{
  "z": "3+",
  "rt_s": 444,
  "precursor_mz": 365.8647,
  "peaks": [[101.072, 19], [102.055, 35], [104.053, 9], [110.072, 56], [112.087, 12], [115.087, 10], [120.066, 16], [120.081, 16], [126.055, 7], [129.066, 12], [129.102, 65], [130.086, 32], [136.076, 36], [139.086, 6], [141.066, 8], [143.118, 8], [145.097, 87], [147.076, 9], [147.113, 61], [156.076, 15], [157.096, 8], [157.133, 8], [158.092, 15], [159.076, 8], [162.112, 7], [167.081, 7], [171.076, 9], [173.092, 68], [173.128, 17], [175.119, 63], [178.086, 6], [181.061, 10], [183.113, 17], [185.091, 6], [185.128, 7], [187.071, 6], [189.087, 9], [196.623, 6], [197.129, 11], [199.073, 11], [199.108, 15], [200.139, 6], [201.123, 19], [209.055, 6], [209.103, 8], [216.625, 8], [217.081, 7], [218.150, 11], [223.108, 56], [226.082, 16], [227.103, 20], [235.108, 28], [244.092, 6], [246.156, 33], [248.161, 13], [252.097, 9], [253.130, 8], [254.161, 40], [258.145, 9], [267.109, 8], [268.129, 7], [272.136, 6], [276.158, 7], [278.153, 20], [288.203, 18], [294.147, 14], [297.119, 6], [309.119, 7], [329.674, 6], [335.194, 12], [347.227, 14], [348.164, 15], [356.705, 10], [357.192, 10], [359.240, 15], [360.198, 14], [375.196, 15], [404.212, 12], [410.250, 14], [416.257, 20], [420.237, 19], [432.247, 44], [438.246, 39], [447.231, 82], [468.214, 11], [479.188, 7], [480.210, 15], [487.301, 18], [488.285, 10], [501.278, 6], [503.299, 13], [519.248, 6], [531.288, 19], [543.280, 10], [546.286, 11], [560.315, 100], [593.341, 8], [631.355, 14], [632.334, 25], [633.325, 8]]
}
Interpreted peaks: 147.11 -> y1 +K; 248.16 -> y2 +T; 335.19 -> y3 +S; 432.25 -> y4 +P; 216.63 -> y4²⁺; 329.67 -> y6²⁺ +PE; 254.16 -> b2 +RP; 438.25 -> b4 +PS; 129.10 -> y1-H2O; 130.09 -> y1-NH3; 543.28 -> y5-H2O; 420.24 -> b4-H2O; 410.25 -> a4; 102.06 -> immonium E; 112.09 -> immonium R-NH3
Shortlist: {"RPPSPEPSTK": "near certain, 99%"}
Calculated mass: 1094.5720 Da
Precursor mass error: +0.2 ppm
Matched intensity: 22%
Cleavages seen: 6 of 9
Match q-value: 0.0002
Protein: Spectrin beta chain, non-erythrocytic 1 (SPTBN1, Q01082)
Species: Homo sapiens
Observed mass: 1094.572 Da

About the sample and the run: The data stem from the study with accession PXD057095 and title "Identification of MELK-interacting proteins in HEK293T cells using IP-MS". The sample material stems from Homo sapiens. Digestion of the proteins employed trypsin. Acquisition details: instrument Q Exactive HF, fragmentation HCD.